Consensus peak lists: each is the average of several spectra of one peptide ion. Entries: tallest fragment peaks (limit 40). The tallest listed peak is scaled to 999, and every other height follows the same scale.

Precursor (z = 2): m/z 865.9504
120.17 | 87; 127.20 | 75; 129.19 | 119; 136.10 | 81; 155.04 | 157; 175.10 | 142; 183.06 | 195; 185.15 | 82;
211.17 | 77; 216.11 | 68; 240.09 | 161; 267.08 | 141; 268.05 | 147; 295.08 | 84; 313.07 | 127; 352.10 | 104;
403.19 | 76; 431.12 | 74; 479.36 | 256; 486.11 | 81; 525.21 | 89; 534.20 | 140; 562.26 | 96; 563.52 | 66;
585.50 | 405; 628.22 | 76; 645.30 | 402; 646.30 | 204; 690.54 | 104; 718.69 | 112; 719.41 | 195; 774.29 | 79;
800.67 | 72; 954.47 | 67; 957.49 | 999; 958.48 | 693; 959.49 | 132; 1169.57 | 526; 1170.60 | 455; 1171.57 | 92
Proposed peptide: MYGPIPDPSKPPLYR
Match probability: 0.99
Modifications: none; Chemical formula: C81H123N19O21S; Theoretical neutral mass: 1729.8862 Da; Bonds covered: 7 of 14; Protein: DIBOA-glucoside dioxygenase BX6 (BX6, Q84TC2)
Peak identities:
957.49	y8
1169.57	y10
1170.60	y10 iso1
585.50	y10(2+)
645.30	y5
479.36	y8(2+)
646.30	y5 iso1
175.10	y1
267.08	a2
534.20	a5
352.10	b3
690.54	y12(2+)
562.26	b5
295.08	b2
136.10	Imm-Y
774.29	b7
628.22	y5-NH3
431.12	b4-H2O
800.67	y14(2+)

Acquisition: Organism(s): Zea mays. Note that fragmentation was by HCD. MS2 resolution: low (0.5 m/z tolerance).